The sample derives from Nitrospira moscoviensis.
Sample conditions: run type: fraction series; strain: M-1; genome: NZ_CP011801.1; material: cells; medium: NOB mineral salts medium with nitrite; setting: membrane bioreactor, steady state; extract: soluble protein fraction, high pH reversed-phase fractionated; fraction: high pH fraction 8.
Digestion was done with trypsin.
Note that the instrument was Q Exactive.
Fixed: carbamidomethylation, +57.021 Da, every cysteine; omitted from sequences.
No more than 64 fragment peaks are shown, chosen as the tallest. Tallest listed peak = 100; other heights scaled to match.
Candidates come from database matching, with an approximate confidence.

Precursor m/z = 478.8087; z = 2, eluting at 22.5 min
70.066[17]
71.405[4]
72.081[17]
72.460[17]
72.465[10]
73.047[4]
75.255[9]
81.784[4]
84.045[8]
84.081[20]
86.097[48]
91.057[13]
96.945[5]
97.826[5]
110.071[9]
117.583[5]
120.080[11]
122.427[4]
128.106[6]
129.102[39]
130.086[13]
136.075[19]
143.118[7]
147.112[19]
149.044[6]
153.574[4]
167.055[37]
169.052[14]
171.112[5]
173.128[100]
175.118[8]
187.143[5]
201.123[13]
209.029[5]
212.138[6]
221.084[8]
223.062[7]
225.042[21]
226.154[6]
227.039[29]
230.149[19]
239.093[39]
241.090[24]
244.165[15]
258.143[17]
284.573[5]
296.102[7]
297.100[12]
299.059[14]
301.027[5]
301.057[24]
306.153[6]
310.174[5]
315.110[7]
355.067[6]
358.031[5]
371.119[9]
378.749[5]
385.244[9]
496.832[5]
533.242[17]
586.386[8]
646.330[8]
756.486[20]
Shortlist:
* SIGILTKPK - 0.99
PTMs: none
Elemental formula: C44H81N11O12
Calculated mass: 955.6066 Da
Precursor mass error: -3.9 ppm
Explained intensity: 42%
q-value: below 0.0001
Protein match: NAD kinase (ppnK, A0A0K2GC27)
Position in protein: 5-13
Observed mass: 955.603 Da
Peaks accounted for:
70.066[17] <P immonium>
71.405[4] <none>
72.081[17] <none>
72.460[17] <none>
72.465[10] <none>
73.047[4] <none>
75.255[9] <none>
81.784[4] <none>
84.045[8] <none>
84.081[20] <K-NH3 immonium>
86.097[48] <L/I immonium>
91.057[13] <none>
96.945[5] <none>
97.826[5] <none>
110.071[9] <none>
117.583[5] <none>
120.080[11] <none>
122.427[4] <none>
128.106[6] <none>
129.102[39] <y1-H2O>
130.086[13] <y1-NH3>
136.075[19] <none>
143.118[7] <none>
147.112[19] <y1>
149.044[6] <none>
153.574[4] <none>
167.055[37] <none>
169.052[14] <none>
171.112[5] <none>
173.128[100] <a2>
175.118[8] <none>
187.143[5] <none>
201.123[13] <b2>
209.029[5] <none>
212.138[6] <none>
221.084[8] <none>
223.062[7] <none>
225.042[21] <none>
226.154[6] <y2-H2O>
227.039[29] <none>
230.149[19] <a3>
239.093[39] <none>
241.090[24] <none>
244.165[15] <y2>
258.143[17] <b3>
284.573[5] <none>
296.102[7] <none>
297.100[12] <none>
299.059[14] <none>
301.027[5] <none>
301.057[24] <none>
306.153[6] <none>
310.174[5] <none>
315.110[7] <none>
355.067[6] <none>
358.031[5] <none>
371.119[9] <none>
378.749[5] <y7²⁺>
385.244[9] <int. GILT>
496.832[5] <none>
533.242[17] <none>
586.386[8] <y5>
646.330[8] <none>
756.486[20] <y7>